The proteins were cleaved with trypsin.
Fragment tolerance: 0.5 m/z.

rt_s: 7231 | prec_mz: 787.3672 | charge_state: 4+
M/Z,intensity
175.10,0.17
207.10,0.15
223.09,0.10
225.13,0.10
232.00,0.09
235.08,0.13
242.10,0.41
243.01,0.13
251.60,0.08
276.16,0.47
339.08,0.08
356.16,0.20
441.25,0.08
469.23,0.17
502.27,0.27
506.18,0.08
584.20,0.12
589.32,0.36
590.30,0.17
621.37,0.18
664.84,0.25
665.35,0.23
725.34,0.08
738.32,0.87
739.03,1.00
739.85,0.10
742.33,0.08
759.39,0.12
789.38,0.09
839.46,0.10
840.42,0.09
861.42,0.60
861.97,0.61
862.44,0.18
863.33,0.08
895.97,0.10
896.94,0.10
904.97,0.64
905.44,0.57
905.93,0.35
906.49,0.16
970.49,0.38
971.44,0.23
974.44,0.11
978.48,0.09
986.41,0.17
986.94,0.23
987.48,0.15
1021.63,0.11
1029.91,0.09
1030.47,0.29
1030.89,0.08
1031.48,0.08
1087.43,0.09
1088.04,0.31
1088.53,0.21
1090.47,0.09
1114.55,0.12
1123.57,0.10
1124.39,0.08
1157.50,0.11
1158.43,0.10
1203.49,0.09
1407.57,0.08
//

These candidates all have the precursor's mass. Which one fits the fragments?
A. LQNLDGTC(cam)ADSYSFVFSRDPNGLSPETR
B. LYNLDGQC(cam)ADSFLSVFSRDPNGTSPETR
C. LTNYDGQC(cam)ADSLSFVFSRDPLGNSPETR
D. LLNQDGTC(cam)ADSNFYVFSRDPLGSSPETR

LQNLDGTC(cam)ADSYSFVFSRDPNGLSPETR, listed as A. How many b and y ions does each candidate match? 24 for A, 6 for B, 14 for C and 16 for D.

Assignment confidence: confident
Peak labels:
ion	m/z
y13++	738.32
y16++	904.97
y15++	861.42
y2	276.16
b2	242.10
y9	970.49
y5	589.32
y18++	1030.47
y4	502.27
y12++	664.84
y9 M+1	971.44
y17++	986.94
b10	1088.53
b3	356.16
y11++	621.37
y5 M+1	590.30
b4	469.23
y1	175.10
y7	759.39
b5	584.20
b11-H2O	1157.50
b2-NH3	225.13
y16-H2O++	895.97
y21++	1203.49
y19++	1087.43
b13-H2O	1407.57
b7-NH3 or y19+++	725.34
a4	441.25
y4++	251.60
b7	742.33
b3-NH3	339.08